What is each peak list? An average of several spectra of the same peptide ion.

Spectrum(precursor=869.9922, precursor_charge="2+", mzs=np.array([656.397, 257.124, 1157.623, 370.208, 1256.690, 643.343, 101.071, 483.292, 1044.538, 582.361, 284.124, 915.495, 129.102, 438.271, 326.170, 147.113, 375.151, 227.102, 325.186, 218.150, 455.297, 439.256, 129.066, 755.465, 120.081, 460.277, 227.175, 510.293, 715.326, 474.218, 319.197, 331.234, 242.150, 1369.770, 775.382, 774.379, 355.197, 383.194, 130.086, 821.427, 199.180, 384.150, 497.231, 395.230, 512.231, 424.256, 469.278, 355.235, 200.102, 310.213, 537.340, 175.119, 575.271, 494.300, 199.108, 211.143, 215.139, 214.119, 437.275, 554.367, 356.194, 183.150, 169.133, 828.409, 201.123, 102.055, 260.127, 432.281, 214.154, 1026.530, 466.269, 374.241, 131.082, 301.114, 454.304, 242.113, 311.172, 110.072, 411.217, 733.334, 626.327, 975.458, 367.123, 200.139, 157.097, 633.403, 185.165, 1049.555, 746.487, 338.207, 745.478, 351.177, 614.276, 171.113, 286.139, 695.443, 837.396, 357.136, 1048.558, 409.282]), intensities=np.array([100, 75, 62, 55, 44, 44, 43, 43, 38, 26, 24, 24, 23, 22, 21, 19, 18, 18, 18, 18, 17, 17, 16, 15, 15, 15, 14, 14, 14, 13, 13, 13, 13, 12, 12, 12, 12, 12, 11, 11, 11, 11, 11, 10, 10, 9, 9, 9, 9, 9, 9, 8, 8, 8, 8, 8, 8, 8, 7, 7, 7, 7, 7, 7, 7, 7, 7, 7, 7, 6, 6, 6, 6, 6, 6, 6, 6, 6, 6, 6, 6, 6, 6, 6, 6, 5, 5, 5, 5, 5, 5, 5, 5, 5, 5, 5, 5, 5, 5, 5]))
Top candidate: GAQLLVLEC[Carbamidomethyl]VPVELAK - 99%
Elemental formula: C78H135N19O23S
Calculated mass: 1737.9699 Da
Bond coverage: 13 of 15
Organism: Escherichia coli
Order not shown by the fragments: G1-A2, P11-V12
Peak assignments: 147.113 is y1, 218.150 is y2, 331.234 is y3, 460.277 is y4, 656.397 is y6, 755.465 is y7, 915.495 is y8, 1044.538 is y9, 1157.623 is y10, 1256.690 is y11, 1369.770 is y12, 129.066 is b2, 257.124 is b3, 370.208 is b4, 483.292 is b5, 582.361 is b6, 695.443 is b7, 129.102 is y1-H2O, 130.086 is y1-NH3, 200.139 is y2-H2O, 201.123 is y2-NH3, 1026.530 is y9-H2O, 466.269 is b5-NH3, 101.071 is a2, 455.297 is a5, 554.367 is a6, 199.180 is int. LL-CO, 200.102 is int. AQ, 214.154 is int. QL-CO, 227.175 is int. LL, 242.150 is int. QL, 326.170 is int. PVE, 355.235 is int. QLL, 439.256 is int. PVEL, 454.304 is int. QLLV, 510.293 is int. PVELA, 102.055 is immonium E

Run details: organism=Escherichia coli. Which fragmentation method? HCD.